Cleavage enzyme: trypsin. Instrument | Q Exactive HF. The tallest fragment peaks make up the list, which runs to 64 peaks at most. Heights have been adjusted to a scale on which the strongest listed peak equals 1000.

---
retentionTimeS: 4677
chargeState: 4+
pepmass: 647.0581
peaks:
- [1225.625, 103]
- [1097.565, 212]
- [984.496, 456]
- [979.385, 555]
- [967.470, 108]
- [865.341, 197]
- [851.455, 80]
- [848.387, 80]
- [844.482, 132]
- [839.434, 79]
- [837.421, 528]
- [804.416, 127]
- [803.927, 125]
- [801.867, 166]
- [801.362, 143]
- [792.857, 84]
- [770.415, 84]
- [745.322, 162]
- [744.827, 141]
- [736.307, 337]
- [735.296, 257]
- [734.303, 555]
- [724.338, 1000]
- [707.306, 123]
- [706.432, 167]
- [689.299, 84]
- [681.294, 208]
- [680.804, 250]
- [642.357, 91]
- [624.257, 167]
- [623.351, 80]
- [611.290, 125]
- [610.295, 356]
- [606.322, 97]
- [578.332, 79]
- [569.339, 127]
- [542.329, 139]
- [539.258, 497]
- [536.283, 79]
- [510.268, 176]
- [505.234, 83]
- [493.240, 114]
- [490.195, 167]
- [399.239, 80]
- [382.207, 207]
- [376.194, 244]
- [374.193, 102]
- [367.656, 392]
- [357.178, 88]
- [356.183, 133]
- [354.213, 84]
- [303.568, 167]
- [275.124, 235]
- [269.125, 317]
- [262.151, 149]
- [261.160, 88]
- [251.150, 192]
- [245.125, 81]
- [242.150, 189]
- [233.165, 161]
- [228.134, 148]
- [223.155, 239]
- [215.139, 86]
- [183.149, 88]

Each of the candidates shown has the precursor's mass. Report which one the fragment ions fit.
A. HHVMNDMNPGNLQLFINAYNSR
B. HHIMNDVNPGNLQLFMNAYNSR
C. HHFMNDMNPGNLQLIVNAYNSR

The answer is A, HHVMNDMNPGNLQLFINAYNSR.

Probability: 99%
Marked peaks:
mz,ion
228.13,internal-NL
233.17,internal-LF-CO
242.15,internal-LQ
245.13,y2-NH3
261.16,internal-LF
262.15,y2
269.13,internal-NPG
275.12,b2
356.18,b3-H2O
367.66,b6²⁺
374.19,b3
376.19,y3
382.21,internal-PGNL
490.20,b8²⁺
505.23,b4
510.27,internal-PGNLQ
539.26,y4
610.30,y5
623.35,internal-PGNLQL
624.26,b11²⁺
680.80,b12²⁺
707.31,y6-NH3
724.34,y6
734.30,b6
736.31,b13-NH3²⁺
744.83,b13²⁺
745.32,b13²⁺ iso1
792.86,b14-NH3²⁺
801.36,b14²⁺
801.87,b14²⁺ iso1
803.93,y14²⁺
837.42,y7
865.34,b7
967.47,y8-NH3
979.39,b8
984.50,y8
1097.57,y9
1225.63,y10